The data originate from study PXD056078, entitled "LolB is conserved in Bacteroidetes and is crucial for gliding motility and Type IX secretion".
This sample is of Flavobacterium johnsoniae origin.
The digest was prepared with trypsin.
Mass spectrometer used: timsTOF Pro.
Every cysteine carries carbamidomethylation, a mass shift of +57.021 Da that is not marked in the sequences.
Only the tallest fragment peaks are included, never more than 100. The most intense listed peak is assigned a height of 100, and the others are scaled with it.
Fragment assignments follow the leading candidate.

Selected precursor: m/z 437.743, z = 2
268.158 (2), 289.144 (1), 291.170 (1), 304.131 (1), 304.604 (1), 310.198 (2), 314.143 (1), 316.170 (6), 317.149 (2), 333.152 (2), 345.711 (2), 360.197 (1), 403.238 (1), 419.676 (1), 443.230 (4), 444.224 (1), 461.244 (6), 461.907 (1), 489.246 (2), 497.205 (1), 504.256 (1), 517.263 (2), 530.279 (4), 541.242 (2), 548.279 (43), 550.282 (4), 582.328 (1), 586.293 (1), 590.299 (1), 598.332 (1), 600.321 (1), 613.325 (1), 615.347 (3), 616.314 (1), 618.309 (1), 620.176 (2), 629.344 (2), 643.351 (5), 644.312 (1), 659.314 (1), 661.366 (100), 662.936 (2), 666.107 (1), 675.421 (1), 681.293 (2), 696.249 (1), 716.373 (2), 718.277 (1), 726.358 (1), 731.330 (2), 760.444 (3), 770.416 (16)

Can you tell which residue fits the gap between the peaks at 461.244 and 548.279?
The difference is 87.035, which corresponds to serine (S), residue mass 87.032.

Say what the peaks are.
461.244 = y4; 548.279 = y5; 661.366 = y6; 760.444 = y7; 643.351 = b6; 443.230 = y4-H2O; 444.224 = y4-NH3; 615.347 = a6; 317.149 = int SQT

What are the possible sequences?
NVLSQTGR
Chance of being right: 0.99
Other possibilities: nothing close

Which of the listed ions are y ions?
y4, y5, y6 and y7.

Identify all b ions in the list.
b6.

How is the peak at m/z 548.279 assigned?
The m/z 548.279 peak is y5, meaning the last 5 residues (SQTGR), charge 1+.

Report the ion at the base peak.
The identity of the m/z 661.366 peak is y6: the last 6 residues (LSQTGR), charge 1+.